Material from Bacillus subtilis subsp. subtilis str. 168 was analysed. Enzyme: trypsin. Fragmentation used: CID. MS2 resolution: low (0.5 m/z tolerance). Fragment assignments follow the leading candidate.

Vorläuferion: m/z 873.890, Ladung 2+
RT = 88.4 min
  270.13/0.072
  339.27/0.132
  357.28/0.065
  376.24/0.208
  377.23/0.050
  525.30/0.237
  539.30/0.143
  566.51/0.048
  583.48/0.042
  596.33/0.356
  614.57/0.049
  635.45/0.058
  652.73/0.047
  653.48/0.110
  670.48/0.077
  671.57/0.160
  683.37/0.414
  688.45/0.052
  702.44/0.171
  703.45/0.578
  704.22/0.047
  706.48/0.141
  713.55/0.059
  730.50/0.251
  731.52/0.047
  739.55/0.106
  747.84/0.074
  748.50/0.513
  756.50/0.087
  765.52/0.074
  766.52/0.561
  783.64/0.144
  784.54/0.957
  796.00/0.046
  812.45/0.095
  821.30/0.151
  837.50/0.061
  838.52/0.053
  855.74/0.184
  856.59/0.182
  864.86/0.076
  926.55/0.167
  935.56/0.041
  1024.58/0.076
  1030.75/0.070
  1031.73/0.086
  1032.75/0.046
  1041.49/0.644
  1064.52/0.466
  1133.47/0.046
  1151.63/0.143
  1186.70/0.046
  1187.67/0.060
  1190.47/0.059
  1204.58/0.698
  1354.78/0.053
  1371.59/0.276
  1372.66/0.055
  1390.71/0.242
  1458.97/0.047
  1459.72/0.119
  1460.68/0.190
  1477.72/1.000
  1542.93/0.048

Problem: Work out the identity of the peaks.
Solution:
mz,ion
376.24,y3
539.30,y4
596.33,y5
683.37,y6
812.45,y7
926.55,y8
1041.49,y9
1204.58,y10
1390.71,y11
1477.72,y12
739.55,y12 2+
796.00,y13 2+
270.13,b2
357.28,b3
706.48,b5
821.30,b6
935.56,b7
1064.52,b8
1151.63,b9
1371.59,b11
1024.58,y9-NH3
1459.72,y12-H2O
1460.68,y12-NH3
730.50,y12-H2O 2+
339.27,b3-H2O
525.30,b4-H2O
688.45,b5-H2O
1133.47,b9-H2O
1190.47,b10-H2O
864.86,precursor-H2O 2+
377.23,y3 iso1

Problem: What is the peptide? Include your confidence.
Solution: (cam)-VISWYDNESGYSNR (fairly high)

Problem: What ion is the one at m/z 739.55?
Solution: m/z 739.55 = y12 2+; the last 12 residues (SWYDNESGYSNR), charge 2+.